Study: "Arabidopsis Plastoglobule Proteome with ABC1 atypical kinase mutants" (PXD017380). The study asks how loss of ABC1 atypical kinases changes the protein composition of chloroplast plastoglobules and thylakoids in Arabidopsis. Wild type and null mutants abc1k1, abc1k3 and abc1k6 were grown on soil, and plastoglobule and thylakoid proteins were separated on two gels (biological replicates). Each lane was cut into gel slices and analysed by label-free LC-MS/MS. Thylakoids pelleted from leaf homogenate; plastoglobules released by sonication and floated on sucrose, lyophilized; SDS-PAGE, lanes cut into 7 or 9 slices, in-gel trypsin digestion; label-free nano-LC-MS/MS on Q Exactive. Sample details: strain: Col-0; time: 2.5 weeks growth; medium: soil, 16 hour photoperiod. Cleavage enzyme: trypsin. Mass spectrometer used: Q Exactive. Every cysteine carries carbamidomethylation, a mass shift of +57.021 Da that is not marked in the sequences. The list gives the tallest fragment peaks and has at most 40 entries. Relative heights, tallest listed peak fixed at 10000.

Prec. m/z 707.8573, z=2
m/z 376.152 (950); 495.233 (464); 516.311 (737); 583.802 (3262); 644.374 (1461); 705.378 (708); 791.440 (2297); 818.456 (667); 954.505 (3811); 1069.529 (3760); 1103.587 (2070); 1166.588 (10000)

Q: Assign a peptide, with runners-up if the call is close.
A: TFPDYFQVLER (0.99)

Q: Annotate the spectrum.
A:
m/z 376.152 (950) PDY internal; 495.233 (464) unassigned; 516.311 (737) y_4; 583.802 (3262) y_9++; 644.374 (1461) y_5; 705.378 (708) unassigned; 791.440 (2297) y_6; 818.456 (667) unassigned; 954.505 (3811) y_7; 1069.529 (3760) y_8; 1103.587 (2070) unassigned; 1166.588 (10000) y_9

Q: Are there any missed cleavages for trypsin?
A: Zero.

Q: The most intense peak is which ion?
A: Identity of m/z 1166.588: y_9 - the last 9 residues (PDYFQVLER), charge 1+.